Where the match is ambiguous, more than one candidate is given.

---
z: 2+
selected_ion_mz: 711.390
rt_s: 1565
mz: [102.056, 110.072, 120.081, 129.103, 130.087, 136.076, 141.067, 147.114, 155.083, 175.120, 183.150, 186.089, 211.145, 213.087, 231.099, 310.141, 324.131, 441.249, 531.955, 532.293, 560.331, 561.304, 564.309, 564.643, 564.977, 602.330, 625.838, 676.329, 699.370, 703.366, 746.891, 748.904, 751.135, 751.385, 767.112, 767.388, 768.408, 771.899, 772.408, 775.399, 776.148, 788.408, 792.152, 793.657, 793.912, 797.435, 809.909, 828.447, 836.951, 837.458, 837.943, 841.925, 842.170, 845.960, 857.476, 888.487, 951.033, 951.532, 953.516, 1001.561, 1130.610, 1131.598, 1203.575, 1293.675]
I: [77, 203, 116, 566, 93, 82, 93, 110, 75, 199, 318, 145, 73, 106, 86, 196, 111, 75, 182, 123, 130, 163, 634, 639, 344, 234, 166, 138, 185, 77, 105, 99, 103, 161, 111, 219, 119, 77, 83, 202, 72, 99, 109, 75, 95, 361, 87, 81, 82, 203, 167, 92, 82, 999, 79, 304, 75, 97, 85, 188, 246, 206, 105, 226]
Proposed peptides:
* KYEILVDSIEGR	very high
Theoretical neutral mass: 1420.7562 Da
Explained intensity: 16%
Bonds covered: 8 of 11
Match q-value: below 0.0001
Protein match: CRISPR-associated protein Csh2 (DEACI_0126, A0A8S0XCT7)
Residues: 61-72
Observed mass: 1420.765 Da
Peaks accounted for:
  102.056 immonium E
  136.076 immonium Y
  175.120 y1
  561.304 y5
  676.329 y6
  775.399 y7
  888.487 y8
  1001.561 y9
  1130.610 y10
  1293.675 y11

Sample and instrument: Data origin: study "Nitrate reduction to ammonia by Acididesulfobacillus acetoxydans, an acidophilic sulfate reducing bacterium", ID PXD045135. The sample was taken from Acididesulfobacillus acetoxydans. Recorded for this sample: strain: DSM 29876; material: cells; medium: anoxic basal medium with glycerol and yeast extract; time: mid-exponential phase; treatment: sulfate as electron acceptor (20 mM sulfate). The digestion used trypsin. Precursors were fragmented using HCD; instrument: Orbitrap Exploris 480.